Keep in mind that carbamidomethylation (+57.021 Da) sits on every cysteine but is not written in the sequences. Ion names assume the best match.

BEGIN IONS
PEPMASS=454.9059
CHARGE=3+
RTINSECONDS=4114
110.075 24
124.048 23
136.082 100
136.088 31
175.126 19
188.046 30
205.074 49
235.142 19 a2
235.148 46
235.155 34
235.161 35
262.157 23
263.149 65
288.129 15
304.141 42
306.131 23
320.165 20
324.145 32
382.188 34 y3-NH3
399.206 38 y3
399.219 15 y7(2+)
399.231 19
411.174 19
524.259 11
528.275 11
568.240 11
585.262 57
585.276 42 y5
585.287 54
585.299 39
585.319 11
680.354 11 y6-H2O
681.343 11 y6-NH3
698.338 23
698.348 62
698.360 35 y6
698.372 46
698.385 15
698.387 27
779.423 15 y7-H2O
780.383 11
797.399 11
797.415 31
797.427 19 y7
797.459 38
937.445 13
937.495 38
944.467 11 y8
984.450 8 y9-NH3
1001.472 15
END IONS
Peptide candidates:
* VYVGM[Oxidation]VIGEHSR (0.99)
Chemical formula: C59H95N17O18S | Calculated monoisotopic mass: 1361.6762 Da | Mass error: +14.4 ppm | Share of listed intensity explained: 18% | Bond coverage: 5 of 11 | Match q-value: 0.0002 | Protein: Large ribosomal subunit assembly factor BipA (bipA, O25225) | Protein's organism: Helicobacter pylori | Measured neutral mass: 1361.696 Da

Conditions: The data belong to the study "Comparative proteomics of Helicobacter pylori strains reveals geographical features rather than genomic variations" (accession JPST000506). The sample: organism: Helicobacter pylori. The digestion used trypsin.